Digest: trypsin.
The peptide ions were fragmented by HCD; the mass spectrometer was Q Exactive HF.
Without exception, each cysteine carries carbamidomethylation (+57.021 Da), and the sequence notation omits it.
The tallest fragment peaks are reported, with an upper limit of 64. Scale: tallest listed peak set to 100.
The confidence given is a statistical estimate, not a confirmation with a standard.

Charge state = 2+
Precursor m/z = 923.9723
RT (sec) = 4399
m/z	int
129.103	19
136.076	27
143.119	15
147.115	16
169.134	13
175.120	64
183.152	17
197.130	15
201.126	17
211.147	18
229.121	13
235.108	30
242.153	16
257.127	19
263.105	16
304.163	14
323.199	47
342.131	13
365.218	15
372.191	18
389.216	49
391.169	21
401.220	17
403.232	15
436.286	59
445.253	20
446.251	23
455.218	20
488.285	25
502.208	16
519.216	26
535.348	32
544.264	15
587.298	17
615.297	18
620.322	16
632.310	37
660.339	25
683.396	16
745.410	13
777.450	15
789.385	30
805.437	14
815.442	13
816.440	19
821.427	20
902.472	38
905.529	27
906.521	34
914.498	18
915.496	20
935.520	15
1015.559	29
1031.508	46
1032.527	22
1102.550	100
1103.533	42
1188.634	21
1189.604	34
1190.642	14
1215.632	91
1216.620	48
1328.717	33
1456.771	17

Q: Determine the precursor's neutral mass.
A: The neutral mass is 1845.930 Da, from (m/z − 1.00728) × 2.

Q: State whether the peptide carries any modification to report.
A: None to report.

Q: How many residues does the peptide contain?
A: 15 residues.

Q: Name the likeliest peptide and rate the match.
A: DFQQLLAELEQEVER
How sure: secure
Competing matches: none found

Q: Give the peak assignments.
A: y9+ 1102.550, y10+ 1215.632, y1+ 175.120, y8+ 1031.508, y7+ 902.472, b5+ 632.310, y11+ 1328.717, y6+ 789.385, a2+ 235.108, b4+ 519.216, y5+ 660.339, b3+ 391.169, b7+ 816.440, y12+ 1456.771, b2+ 263.105, y3+ 403.232, y2+ 304.163

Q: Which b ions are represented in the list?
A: b2, b3, b4, b5 and b7.

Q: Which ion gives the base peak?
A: The ion observed at m/z 1102.550 is y9+. It represents the last 9 residues (AELEQEVER), charge 1+.

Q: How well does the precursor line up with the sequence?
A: Calc. m/z 923.9627, error +10.4 ppm.

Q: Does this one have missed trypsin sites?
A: None.